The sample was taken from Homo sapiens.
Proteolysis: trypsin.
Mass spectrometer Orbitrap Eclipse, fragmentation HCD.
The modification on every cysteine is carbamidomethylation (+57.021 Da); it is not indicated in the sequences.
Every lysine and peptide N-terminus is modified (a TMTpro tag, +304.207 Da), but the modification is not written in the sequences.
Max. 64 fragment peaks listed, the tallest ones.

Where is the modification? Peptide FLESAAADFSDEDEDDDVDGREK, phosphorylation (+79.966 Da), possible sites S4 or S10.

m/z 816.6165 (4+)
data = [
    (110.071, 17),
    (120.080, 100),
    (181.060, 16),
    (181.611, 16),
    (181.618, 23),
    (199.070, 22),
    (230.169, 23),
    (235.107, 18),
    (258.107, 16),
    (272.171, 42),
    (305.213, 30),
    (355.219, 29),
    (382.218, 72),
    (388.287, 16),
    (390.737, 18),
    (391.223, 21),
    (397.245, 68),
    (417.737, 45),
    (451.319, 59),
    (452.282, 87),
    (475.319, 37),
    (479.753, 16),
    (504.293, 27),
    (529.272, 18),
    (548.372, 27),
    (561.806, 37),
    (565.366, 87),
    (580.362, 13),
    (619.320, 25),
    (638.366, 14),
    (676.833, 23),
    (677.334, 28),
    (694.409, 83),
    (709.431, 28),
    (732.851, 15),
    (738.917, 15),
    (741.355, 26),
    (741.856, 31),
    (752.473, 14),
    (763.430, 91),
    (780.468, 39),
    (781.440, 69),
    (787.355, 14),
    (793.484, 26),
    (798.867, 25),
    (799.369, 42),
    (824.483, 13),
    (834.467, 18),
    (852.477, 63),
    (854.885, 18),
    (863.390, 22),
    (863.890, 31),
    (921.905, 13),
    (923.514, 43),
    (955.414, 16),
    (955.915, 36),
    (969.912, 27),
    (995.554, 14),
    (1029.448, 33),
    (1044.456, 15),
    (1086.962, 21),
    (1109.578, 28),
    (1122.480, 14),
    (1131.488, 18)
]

With the modification on S10 there is a fit to b4 at 781.440, b5 at 852.477 and b6 at 923.514; with it on S4 there is not. So it is S10: FLESAAADFS(ph)DEDEDDDVDGREK.

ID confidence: 0.99
Ion assignments:
- immonium F, 120.080
- int(AAD), 258.107
- tag ion, 305.213
- y4^2, 397.245
- y1, 451.319
- b1, 452.282
- y6^2, 504.293
- y7^2, 561.806
- b2, 565.366
- y2, 580.362
- y8^2, 619.320
- y9^2, 676.833
- y9^2 iso1, 677.334
- b3, 694.409
- y10^2, 741.355
- y10^2 iso1, 741.856
- b4-18, 763.430
- b4, 781.440
- y4, 793.484
- y11^2, 798.867
- y11^2 iso1, 799.369
- a5, 824.483
- b5-18, 834.467
- b5, 852.477
- y12^2, 863.390
- y12^2 iso1, 863.890
- b6, 923.514
- y14-98^2, 955.414
- y14-98^2 iso1, 955.915
- b8, 1109.578